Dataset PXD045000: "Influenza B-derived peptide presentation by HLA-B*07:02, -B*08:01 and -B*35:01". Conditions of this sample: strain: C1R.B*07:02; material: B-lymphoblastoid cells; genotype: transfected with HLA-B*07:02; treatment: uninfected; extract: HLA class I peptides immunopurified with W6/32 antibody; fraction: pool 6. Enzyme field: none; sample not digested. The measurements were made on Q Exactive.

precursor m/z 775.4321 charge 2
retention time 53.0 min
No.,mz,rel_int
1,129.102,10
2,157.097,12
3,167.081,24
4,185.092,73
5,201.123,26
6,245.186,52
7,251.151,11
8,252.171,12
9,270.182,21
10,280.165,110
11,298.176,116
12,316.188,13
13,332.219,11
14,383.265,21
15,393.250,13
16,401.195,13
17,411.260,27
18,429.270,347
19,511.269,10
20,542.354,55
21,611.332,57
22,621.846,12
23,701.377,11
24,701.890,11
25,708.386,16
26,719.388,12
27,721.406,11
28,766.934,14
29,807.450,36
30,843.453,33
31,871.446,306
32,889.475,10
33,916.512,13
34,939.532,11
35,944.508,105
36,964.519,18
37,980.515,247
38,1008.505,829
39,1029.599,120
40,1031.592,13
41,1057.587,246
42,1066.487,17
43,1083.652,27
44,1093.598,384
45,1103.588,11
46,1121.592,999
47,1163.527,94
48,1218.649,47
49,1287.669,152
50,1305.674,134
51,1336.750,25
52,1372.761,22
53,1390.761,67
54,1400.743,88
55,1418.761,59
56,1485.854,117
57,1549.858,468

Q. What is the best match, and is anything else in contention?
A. M[+15.9949]PRPLPYHLPSIL [0.99]

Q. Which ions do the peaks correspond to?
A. 157.097 [internal PS-CO]; 167.081 [internal PS-H2O]; 185.092 [internal PS]; 201.123 [internal SI]; 245.186 [y2]; 251.151 [internal HL]; 280.165 [internal LPS-H2O]; 298.176 [internal LPS]; 332.219 [y3]; 401.195 [b3]; 411.260 [y4-H2O]; 429.270 [y4]; 511.269 [internal LPYH]; 542.354 [y5]; 611.332 [b5]; 701.377 [b12-NH3^2]; 708.386 [b6]; 721.406 [internal PLPYHL]; 807.450 [b7-CH4SO]; 843.453 [a7]; 871.446 [b7]; 939.532 [y8]; 944.508 [b8-CH4SO]; 980.515 [a8]; 1008.505 [b8]; 1057.587 [b9-CH4SO]; 1093.598 [a9]; 1103.588 [b9-H2O]; 1121.592 [b9]; 1218.649 [b10]; 1287.669 [b11-H2O]; 1305.674 [b11]; 1390.761 [a12]; 1400.743 [b12-H2O]; 1418.761 [b12]; 1549.858 [precursor]

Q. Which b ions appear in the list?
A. b3, b5, b6, b7, b8, b9, b10, b11 and b12.

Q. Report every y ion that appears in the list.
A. y2, y3, y4, y5 and y8.